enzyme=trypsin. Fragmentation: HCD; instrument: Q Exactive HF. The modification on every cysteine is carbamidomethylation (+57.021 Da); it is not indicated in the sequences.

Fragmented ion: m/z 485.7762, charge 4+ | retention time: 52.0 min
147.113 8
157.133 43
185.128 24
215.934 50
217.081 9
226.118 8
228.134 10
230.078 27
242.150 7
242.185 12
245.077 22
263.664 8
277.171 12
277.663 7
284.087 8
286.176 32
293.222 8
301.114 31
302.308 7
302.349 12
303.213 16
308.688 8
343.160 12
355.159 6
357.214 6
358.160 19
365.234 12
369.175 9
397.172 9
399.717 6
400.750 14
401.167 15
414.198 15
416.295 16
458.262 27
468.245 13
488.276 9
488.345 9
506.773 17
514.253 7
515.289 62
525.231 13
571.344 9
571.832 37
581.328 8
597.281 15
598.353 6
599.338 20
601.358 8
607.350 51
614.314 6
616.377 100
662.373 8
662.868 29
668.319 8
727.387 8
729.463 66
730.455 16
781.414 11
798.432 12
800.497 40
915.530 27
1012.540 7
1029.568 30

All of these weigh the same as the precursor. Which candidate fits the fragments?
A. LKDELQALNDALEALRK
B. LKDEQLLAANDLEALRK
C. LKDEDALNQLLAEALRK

A; LKDELQALNDALEALRK.

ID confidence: very strong
Explained peaks:
147.113 → y1
303.213 → y2
416.295 → y3
616.377 → y5
308.688 → y5^2+
729.463 → y6
365.234 → y6^2+
800.497 → y7
400.750 → y7^2+
915.530 → y8
458.262 → y8^2+
1029.568 → y9
515.289 → y9^2+
571.832 → y10^2+
607.350 → y11^2+
242.185 → b2
357.214 → b3
599.338 → b5
727.387 → b6
798.432 → b7
399.717 → b7^2+
662.868 → b12^2+
1012.540 → y9-NH3
506.773 → y9-NH3^2+
598.353 → y11-H2O^2+
662.373 → y12-H2O^2+
468.245 → b4-H2O
581.328 → b5-H2O
781.414 → b7-NH3
571.344 → a5
157.133 → int. AL-CO
185.128 → int. AL
217.081 → int. DE-CO
228.134 → int. LN
230.078 → int. ND
242.150 → int. LQ
245.077 → int. DE
301.114 → int. NDA
343.160 → int. LND
358.160 → int. DEL
414.198 → int. ALND